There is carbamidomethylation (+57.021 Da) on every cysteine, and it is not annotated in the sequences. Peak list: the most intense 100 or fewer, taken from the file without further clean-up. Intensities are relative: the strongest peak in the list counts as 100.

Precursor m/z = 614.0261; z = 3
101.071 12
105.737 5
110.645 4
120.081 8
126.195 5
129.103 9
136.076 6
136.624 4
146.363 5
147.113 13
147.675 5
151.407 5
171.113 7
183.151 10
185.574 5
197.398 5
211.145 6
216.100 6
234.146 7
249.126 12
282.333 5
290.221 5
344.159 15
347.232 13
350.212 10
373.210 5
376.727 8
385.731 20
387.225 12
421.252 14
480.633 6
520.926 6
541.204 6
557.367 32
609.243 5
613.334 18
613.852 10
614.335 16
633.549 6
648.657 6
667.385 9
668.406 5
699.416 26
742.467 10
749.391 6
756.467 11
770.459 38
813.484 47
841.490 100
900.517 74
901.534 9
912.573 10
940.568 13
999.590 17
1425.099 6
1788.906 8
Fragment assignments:
* 101.071 = immonium Q
* 129.103 = a2
* 147.113 = y1
* 171.113 = int(AV)
* 183.151 = int(PI-CO)
* 211.145 = int(PI)
* 216.100 = int(SGA)
* 234.146 = y2
* 344.159 = int(SGAQ)
* 347.232 = y3
* 350.212 = b7 2+
* 376.727 = b8-H2O 2+
* 385.731 = b8 2+
* 387.225 = int(TLTA)
* 421.252 = b9 2+
* 557.367 = y5
* 668.406 = y6-NH3
* 699.416 = b7
* 756.467 = y7
* 770.459 = b8
* 813.484 = y8
* 841.490 = b9
* 900.517 = y9
* 940.568 = b10
* 999.590 = y10
Leading candidate: GVRTLTAAAVSGAQPILSK
Estimated confidence: 0.99
Could also be: none in contention
Elemental formula: C80H142N24O25
Calculated monoisotopic mass: 1839.0578 Da
Error: -0.7 ppm
Cleavages seen: 10 of 18
From protein: Perilipin-3 (PLIN3, O60664)
Protein positions: 66-84
Species: Homo sapiens

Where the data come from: The biological material was derived from Homo sapiens. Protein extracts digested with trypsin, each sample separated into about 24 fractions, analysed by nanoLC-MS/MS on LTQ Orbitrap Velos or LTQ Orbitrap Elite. The peptides come from proteins digested with trypsin. Tandem mass spectra were obtained by HCD.